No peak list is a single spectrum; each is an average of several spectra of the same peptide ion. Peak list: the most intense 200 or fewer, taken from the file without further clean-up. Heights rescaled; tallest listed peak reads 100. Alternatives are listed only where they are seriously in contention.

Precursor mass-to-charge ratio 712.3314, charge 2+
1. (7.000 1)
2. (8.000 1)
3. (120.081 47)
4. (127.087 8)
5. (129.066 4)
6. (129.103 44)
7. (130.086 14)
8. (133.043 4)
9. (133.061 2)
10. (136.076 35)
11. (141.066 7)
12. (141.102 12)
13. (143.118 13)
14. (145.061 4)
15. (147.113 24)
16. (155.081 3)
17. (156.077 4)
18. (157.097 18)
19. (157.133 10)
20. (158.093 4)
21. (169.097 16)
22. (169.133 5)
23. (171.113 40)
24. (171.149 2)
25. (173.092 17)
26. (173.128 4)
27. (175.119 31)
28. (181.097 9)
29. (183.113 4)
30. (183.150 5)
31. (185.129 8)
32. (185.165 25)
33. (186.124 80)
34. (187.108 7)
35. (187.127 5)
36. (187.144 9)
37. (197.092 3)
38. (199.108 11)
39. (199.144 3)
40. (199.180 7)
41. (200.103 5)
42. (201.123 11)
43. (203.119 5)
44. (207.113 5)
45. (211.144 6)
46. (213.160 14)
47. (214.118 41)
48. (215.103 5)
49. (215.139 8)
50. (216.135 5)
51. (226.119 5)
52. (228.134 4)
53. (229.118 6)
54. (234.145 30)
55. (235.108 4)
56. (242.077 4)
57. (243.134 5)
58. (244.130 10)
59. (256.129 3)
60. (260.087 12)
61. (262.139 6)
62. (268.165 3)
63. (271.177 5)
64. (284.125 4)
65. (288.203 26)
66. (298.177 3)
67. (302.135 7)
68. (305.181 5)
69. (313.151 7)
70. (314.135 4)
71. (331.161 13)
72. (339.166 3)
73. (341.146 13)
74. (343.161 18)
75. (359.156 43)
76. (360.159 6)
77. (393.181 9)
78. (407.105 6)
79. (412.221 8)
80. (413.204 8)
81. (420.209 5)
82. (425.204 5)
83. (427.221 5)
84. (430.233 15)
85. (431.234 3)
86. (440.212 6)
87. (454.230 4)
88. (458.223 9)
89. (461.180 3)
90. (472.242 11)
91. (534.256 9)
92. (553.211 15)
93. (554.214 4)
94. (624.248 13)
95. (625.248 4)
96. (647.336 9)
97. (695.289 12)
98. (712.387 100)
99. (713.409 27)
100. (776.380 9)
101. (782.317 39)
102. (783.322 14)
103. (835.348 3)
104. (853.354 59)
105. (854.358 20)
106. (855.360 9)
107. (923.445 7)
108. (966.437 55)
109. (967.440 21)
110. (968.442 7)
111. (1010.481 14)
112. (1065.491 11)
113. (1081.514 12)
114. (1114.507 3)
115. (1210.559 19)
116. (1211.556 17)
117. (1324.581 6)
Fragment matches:
y1 +K: 147.11
y2 +D: 262.14
y3 +M: 393.18
y4 +C[Carbamidomethyl]: 553.21
y5 +A: 624.25
y6 +A: 695.29
y7 +S: 782.32
y8 +A: 853.35
y9 +L: 966.44
y13: 1324.58
b2 +VG: 157.10
b3 +S: 244.13
b4 +D: 359.16
b5 +V: 458.22
y1-NH3: 130.09
y8-H2O: 835.35
b3-H2O: 226.12
b4-H2O: 341.15
b5-H2O: 440.21
a2: 129.10
a3: 216.14
a4: 331.16
a5: 430.23
int. GSD-H2O: 242.08
int. GSD: 260.09
int. SDV-H2O: 284.13
int. SDV: 302.14
int. C[Carbamidomethyl]MD: 407.11
Imm-C(cam): 133.04
b4 13C: 360.16
a5 13C: 431.23
y4 13C: 554.21
y5 13C: 625.25
y7 13C: 783.32
y8 13C: 854.36
y8 13C2: 855.36
y9 13C: 967.44
y9 13C2: 968.44
Possible sequences:
1) VGSDVLASAAC[Carbamidomethyl]MDK (confidence 0.99)
PTMs: carbamidomethylation on C11; Molecular formula: C57H98N16O22S2; Monoisotopic mass: 1422.6483 Da; Intensity explained: 37%; Cleavages seen: 13 of 13; Protein's organism: Escherichia coli; Order taken from the database: none

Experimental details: Sample: Escherichia coli. Fragmentation method: HCD.